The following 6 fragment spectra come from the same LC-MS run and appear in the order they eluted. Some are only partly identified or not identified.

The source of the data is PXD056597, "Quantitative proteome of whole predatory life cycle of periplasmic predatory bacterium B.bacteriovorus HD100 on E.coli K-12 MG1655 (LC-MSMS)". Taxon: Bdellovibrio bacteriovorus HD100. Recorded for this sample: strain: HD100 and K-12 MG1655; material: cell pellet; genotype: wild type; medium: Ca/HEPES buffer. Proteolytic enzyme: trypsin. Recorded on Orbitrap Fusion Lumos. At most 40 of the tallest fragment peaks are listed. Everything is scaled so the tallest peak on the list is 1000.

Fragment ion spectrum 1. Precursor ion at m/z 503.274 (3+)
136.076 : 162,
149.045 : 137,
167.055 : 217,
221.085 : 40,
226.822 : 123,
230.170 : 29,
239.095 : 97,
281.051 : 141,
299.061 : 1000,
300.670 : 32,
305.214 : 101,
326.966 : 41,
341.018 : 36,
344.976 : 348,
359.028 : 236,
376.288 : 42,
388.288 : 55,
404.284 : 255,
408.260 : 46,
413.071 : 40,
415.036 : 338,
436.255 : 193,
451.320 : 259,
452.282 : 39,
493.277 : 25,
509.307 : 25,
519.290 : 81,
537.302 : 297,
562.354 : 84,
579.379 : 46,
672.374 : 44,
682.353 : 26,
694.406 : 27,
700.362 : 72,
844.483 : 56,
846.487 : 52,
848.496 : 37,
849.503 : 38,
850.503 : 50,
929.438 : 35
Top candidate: (tmtpro)-MTYNDQK(tmtpro)
Confidence: 0.99
Share of listed intensity explained: 30%
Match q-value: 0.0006
Source protein: Adenine phosphoribosyltransferase (apt, Q6MPK7)
Measured neutral mass: 1506.800 Da
Marked peaks: b2 at 537.302, y1 at 451.320, b1 at 436.255, imm Y at 136.076, cleaved tag at 305.214, y2-NH3 at 562.354, b2-H2O at 519.290, b3 at 700.362, a1 at 408.260, y2 at 579.379, a3 at 672.374, b5 at 929.438, y3 at 694.406, b3-H2O at 682.353, a2 at 509.307

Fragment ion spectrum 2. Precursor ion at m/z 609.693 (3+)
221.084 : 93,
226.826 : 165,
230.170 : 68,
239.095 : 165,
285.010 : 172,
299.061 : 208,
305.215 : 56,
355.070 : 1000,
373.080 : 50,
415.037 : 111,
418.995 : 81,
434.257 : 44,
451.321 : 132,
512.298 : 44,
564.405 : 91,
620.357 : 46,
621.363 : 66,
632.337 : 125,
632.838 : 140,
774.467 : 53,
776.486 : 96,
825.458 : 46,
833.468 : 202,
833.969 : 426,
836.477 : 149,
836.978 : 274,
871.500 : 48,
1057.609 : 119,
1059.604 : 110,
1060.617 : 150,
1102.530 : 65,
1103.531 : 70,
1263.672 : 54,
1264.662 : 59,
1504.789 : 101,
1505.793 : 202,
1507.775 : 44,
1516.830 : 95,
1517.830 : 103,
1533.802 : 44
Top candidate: (tmtpro)-ALRDQYPDLK(tmtpro)
Confidence: 0.90
Share of listed intensity explained: 14%
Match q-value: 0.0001
Source protein: Putative Adventurous gliding motility protein V (Bd0419, Q6MQP1)
Measured neutral mass: 1826.057 Da
Marked peaks: b8++ iso1 at 632.838, y1 at 451.321, b8++ at 632.337, y4 at 776.486, y2 at 564.405, cleaved tag at 305.215, b8 at 1263.672, b5-NH3 at 871.500

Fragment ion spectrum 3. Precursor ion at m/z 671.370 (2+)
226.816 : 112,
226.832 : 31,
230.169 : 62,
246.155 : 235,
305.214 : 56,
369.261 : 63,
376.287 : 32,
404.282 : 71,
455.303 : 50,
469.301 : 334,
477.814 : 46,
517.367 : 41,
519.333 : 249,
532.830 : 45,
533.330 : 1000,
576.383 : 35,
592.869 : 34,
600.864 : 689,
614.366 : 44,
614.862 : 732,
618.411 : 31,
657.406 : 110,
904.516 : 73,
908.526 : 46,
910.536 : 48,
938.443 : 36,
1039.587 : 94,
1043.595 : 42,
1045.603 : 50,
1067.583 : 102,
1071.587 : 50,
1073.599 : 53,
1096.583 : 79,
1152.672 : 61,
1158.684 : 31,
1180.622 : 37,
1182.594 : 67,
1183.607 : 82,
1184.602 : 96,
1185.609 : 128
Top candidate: (tmtpro)-VITFSEDAR
Confidence: 0.45
Alternatives: (tmtpro)-VLTFSEDAR (0.45)
Leucine and isoleucine cannot be told apart here.
Measured neutral mass: 1340.725 Da
Marked peaks (best match): y2 at 246.155, b7 at 1096.583, b1 at 404.282, cleaved tag at 305.214, b2 at 517.367, a1 at 376.287, b3 at 618.411

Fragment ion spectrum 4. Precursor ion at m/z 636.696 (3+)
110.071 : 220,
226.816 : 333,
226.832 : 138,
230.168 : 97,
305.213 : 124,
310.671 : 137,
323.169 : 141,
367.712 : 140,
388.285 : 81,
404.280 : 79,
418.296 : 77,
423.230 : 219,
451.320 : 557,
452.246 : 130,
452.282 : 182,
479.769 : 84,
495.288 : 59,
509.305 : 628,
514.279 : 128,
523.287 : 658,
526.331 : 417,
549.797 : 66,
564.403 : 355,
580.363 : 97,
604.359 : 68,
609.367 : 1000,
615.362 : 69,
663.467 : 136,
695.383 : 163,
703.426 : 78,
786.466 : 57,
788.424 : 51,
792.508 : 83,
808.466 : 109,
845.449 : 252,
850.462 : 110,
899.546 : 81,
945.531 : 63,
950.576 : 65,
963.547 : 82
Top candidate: (tmtpro)-LGEVM(ox)LHIDEK(tmtpro)
Confidence: 0.99
Share of listed intensity explained: 26%
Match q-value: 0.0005
Source protein: Uncharacterized protein (Bd2680, Q6MJT8)
Measured neutral mass: 1907.066 Da
Marked peaks: y1 at 451.320, imm H at 110.071, y3 at 695.383, cleaved tag at 305.213, b5 at 850.462, y4 at 808.466, y2 at 580.363, b6 at 963.547, b6-CH4SO at 899.546, b4 at 703.426, b1 at 418.296, precursor-CH4SO+++ at 615.362, b3 at 604.359, y5 at 945.531, b5-CH4SO at 786.466
Another precursor seems to contribute: (tmtpro)-M(ox)APPQISAEVLK(tmtpro)/3 at m/z 636.71, with b2 at 523.287, y2 at 564.403, y3 at 663.467, y4 at 792.508, b5 at 845.449, y6 at 950.576

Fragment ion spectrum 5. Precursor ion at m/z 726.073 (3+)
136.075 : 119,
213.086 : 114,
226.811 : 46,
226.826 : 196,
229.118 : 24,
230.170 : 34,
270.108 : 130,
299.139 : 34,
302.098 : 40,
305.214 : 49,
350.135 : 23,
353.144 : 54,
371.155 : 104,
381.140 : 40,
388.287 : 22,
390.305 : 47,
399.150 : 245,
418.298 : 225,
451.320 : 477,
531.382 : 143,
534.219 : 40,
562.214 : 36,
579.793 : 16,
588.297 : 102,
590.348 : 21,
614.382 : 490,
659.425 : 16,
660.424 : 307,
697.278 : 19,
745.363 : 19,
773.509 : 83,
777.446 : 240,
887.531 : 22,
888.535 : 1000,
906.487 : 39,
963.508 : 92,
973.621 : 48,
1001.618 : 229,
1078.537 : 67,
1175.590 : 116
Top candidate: (tmtpro)-ILELDIPDGEYYK(tmtpro)
Confidence: 0.99
Share of listed intensity explained: 87%
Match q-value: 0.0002
Source protein: FHA domain-containing protein (Bd0474, Q6MQJ2)
Measured neutral mass: 2175.197 Da
Marked peaks: b5 at 888.535, y2 at 614.382, y1 at 451.320, b3 at 660.424, int. PDGE at 399.150, y3 at 777.446, b6 at 1001.618, b1 at 418.298, b2 at 531.382, int. PDG at 270.108, imm Y at 136.075, y7 at 1175.590, int. PD at 213.086, y7++ at 588.297, y5 at 963.508, b4 at 773.509, y6 at 1078.537, cleaved tag at 305.214, a6 at 973.621, a1 at 390.305, int. DGE at 302.098, y4 at 906.487, int. PDGEY at 562.214, int. LD at 229.118, int. GEY at 350.135

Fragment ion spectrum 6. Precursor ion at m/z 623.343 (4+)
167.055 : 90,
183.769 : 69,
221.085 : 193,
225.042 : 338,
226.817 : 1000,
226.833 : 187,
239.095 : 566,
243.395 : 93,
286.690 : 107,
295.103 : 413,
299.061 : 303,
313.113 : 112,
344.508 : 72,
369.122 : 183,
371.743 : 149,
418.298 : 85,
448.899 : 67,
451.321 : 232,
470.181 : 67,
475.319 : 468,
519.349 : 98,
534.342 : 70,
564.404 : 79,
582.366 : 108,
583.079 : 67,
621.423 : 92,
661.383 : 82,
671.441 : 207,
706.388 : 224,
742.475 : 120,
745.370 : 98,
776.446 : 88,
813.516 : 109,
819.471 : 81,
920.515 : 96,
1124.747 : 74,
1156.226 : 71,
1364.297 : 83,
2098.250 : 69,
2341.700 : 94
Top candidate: (tmtpro)-GIPVAAVTEENANTIGDFIVR
Confidence: 0.45
Alternatives: (tmtpro)-GIPVAAVTEENANTIGDFLVR (0.45)
Leucine and isoleucine cannot be told apart here.
Measured neutral mass: 2489.343 Da
Marked peaks (best match): b2 at 475.319, y6 at 706.388, b4 at 671.441, b5 at 742.475, b6 at 813.516, y8 at 920.515, y7 at 819.471, y4 at 534.342